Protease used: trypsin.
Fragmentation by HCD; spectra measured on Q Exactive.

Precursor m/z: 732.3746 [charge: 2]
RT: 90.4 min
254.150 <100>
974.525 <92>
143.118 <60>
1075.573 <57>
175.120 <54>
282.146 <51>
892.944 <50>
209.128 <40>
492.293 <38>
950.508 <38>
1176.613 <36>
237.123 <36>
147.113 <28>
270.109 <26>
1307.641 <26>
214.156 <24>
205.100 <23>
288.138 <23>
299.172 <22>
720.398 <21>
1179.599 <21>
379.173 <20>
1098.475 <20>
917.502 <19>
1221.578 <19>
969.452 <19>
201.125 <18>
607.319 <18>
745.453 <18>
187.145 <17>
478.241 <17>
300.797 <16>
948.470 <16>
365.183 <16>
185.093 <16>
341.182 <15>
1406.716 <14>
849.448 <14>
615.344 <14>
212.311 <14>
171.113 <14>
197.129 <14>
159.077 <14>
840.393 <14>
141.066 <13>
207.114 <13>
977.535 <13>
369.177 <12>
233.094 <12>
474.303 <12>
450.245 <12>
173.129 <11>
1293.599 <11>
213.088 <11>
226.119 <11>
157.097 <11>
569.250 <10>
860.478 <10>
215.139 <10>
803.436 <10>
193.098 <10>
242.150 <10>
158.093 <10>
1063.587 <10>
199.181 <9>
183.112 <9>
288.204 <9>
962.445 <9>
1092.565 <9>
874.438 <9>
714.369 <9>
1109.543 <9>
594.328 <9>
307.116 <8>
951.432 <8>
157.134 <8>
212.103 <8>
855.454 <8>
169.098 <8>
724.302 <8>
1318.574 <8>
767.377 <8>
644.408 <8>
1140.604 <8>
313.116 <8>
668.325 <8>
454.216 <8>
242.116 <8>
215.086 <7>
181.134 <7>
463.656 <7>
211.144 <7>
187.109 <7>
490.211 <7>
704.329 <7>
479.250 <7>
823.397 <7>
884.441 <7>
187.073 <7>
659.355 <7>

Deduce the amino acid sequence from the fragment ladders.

Precursor neutral mass is 1462.735 Da (m/z 732.3746, charge state 2+).

y ladder, starting at 19.018 for water plus a proton, read from the C-terminus:
y1 175.120: +156.102 = R
y2 288.204: +113.084 = L/I
y? 474.303: +186.099 = a gap consistent with W, or S + V
y? 644.408: +170.105 = a gap consistent with A + V, or G + L/I
y? 745.453: +101.045 = T
y? 860.478: +115.025 = D
y? 917.502: +57.024 = G
y? 974.525: +57.023 = G
y? 1075.573: +101.048 = T
y? 1176.613: +101.040 = T
y? 1307.641: +131.028 = M
y? 1406.716: +99.075 = V
Subtracting the last y ion from MH+: 57.03 = G

For the b series, read from the N-terminus and start from a proton (1.007):
b? 157.097: +156.090 = a gap consistent with R, or G + V
b? 288.138: +131.041 = M

These steps get as far as GVMTTGGDT<170.105><186.099>LR, leaving the gaps open. L stands for leucine or isoleucine, which have the same mass.

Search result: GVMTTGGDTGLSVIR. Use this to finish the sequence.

- GL: calculated 170.106, observed 170.105
- SV: calculated 186.100, observed 186.099
Peptide mass: 1462.745 Da (calculated).

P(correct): 0.90
Identified fragments:
mz,ion
157.097,b2
158.093,y1-NH3
175.120,y1
288.138,b3
288.204,y2
450.245,y9-H2O^2+
474.303,y4
479.250,y10-NH3^2+
644.408,y6
745.453,y7
860.478,y8
917.502,y9
974.525,y10
1075.573,y11
1176.613,y12
1307.641,y13
1406.716,y14